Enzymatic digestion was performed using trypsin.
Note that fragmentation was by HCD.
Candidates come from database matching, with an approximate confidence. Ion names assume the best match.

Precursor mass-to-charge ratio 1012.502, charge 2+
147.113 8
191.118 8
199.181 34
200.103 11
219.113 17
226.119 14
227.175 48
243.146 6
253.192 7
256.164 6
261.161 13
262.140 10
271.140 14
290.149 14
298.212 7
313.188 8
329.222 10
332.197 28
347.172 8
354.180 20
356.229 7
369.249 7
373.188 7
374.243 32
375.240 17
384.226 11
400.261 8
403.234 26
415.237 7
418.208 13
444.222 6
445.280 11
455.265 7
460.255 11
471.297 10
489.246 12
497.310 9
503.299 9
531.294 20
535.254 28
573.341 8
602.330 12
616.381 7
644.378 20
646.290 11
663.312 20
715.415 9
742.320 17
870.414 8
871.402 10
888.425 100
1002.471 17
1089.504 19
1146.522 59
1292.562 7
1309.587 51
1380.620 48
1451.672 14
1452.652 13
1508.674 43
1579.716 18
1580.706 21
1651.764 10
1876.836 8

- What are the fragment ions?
  147.113 -> y1, 262.140 -> y2, 535.254 -> y4, 663.312 -> y5, 888.425 -> y7, 1002.471 -> y8, 1089.504 -> y9, 1146.522 -> y10, 1309.587 -> y11, 1380.620 -> y12, 1451.672 -> y13, 1508.674 -> y14, 1579.716 -> y15, 227.175 -> b2, 374.243 -> b3, 445.280 -> b4, 573.341 -> b6, 644.378 -> b7, 715.415 -> b8, 646.290 -> y5-NH3, 870.414 -> y7-H2O, 871.402 -> y7-NH3, 1292.562 -> y11-NH3, 356.229 -> b3-H2O, 199.181 -> a2, 616.381 -> a7, 191.118 -> internal FA-CO, 200.103 -> internal AAG, 219.113 -> internal FA, 226.119 -> internal PQ, 261.161 -> internal LF, 271.140 -> internal AAGA, 290.149 -> internal FAA, 332.197 -> internal LFA, 347.172 -> internal FAAG, 354.180 -> internal PQQ, 403.234 -> internal LFAA, 742.320 -> internal PQQC[Carbamidomethyl]LD, 1580.706 -> y15 isotope

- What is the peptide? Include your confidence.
  ILFAAGAAYGSNPQQC[Carbamidomethyl]LDK (99%)